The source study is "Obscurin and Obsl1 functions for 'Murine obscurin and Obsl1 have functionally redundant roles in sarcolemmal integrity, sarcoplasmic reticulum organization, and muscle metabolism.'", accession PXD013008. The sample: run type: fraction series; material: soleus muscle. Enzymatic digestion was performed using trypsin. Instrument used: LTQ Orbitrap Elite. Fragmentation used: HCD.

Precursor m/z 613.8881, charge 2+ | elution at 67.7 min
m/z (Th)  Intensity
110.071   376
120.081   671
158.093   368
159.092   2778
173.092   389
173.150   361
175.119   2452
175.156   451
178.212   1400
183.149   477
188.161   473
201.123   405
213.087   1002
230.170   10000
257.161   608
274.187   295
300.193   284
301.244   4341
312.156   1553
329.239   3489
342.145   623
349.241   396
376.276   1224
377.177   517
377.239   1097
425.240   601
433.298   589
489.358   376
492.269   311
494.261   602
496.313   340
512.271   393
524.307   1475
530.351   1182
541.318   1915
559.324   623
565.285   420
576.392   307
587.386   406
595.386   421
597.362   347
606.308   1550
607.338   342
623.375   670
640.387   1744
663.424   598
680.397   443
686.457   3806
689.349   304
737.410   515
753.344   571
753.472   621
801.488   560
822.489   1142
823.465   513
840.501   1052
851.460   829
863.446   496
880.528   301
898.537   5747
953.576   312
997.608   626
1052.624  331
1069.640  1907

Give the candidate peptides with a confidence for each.
(+229.16)-VPDVLSLVR [0.99]

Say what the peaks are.
mz,ion
158.093,y1-NH3
175.119,y1
201.123,LS internal
213.087,PD internal
230.170,tag ion
257.161,y2-NH3
274.187,y2
300.193,VLS internal
301.244,a1
312.156,PDV internal
329.239,b1
425.240,PDVL internal
512.271,PDVLS internal
541.318,b3
587.386,y5
640.387,b4
686.457,y6
753.472,b5
801.488,y7
822.489,b6-H2O
840.501,b6
880.528,y8-H2O
898.537,y8

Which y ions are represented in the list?
y1, y2, y5, y6, y7 and y8.

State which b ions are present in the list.
b1, b3, b4, b5 and b6.

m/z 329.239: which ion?
m/z 329.239, ion b1, the first residue (V), charge 1+.